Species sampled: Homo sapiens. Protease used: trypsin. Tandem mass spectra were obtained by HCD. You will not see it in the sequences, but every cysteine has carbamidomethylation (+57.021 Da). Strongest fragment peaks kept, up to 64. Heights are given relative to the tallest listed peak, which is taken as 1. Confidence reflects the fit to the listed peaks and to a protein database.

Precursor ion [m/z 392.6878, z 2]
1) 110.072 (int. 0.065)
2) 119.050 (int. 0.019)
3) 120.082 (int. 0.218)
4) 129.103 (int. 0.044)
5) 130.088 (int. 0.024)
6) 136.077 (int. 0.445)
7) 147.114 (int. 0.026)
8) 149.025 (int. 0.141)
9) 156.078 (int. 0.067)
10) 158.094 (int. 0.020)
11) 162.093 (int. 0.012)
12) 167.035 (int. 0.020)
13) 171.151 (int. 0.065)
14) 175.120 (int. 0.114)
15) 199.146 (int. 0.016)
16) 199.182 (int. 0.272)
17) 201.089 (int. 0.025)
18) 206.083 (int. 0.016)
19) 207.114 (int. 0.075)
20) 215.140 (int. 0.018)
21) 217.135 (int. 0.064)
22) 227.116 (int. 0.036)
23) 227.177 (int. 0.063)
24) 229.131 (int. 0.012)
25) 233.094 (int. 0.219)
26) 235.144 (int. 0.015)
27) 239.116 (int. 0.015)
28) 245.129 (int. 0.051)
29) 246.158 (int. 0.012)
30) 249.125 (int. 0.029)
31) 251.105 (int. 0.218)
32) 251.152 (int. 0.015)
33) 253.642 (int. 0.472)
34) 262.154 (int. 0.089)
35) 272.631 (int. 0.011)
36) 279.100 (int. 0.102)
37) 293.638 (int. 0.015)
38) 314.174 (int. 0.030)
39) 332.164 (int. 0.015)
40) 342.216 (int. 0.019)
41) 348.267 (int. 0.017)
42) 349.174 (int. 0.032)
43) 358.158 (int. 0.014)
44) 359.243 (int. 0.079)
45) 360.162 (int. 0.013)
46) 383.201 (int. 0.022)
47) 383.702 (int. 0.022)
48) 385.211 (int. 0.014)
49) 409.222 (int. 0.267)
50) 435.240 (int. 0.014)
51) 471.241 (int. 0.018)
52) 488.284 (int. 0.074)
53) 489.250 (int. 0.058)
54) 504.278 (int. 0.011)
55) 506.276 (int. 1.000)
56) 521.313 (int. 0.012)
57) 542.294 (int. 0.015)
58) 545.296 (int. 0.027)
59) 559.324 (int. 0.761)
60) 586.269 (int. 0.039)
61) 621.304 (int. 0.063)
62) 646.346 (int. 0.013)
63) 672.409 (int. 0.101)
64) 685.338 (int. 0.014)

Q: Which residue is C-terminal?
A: Arginine, i.e. R.

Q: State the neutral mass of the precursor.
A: Using (m/z − 1.00728) × 2, the mass is 783.361 Da.

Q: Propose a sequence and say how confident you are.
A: YDPFSR
Probability: 99%

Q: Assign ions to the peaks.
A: y1 175.120, y2 262.154, y3 409.222, y4 506.276, y4 2+ 253.642, y5 621.304, b2 279.100, y1-NH3 158.094, y2-NH3 245.129, y4-NH3 489.250, a2 251.105, int(PFS) 332.164, Imm-F 120.082, Imm-Y 136.077